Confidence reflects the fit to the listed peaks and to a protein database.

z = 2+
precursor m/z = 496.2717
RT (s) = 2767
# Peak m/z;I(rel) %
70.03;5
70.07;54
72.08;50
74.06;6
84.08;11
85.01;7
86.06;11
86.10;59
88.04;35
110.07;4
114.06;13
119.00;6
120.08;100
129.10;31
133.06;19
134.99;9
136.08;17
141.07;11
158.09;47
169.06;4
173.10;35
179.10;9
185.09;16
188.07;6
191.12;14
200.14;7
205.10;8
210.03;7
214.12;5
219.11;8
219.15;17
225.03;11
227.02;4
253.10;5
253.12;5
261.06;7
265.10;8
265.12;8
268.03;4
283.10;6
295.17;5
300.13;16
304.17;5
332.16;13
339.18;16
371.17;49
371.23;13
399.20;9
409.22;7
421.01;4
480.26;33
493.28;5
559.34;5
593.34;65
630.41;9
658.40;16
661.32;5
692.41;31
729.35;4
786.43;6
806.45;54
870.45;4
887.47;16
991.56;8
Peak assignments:
253.12  y2
409.22  y3
480.26  y4
593.34  y5
692.41  y6
806.45  y7
300.13  b3
399.20  b4
169.06  b2-NH3
283.10  b3-NH3
158.09  a2
72.08  imm V
86.10  imm L/I
136.08  imm Y
What it could be:
- NANVLARYA | near certain
Elemental formula: C43H70N14O13
Error: +4.2 ppm
Matched intensity: 37%
Bond coverage: 6 of 8
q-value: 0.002
Organism: Tenebrio molitor
Residues whose order the peaks leave open: N1-A2, Y8-A9

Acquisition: Source species: Tenebrio molitor. Peptidomic survey of neuropeptides, neuropeptide-like peptides and protein hormones in the central nervous system of the mealworm beetle, combining transcriptome-based precursor prediction with mass spectrometry. This deposited run is a nanoLC-MS/MS analysis of a nervous tissue extract for peptide identification, without experimental groups. Digestion protocol: none (no protease). MS instrument: Q Exactive.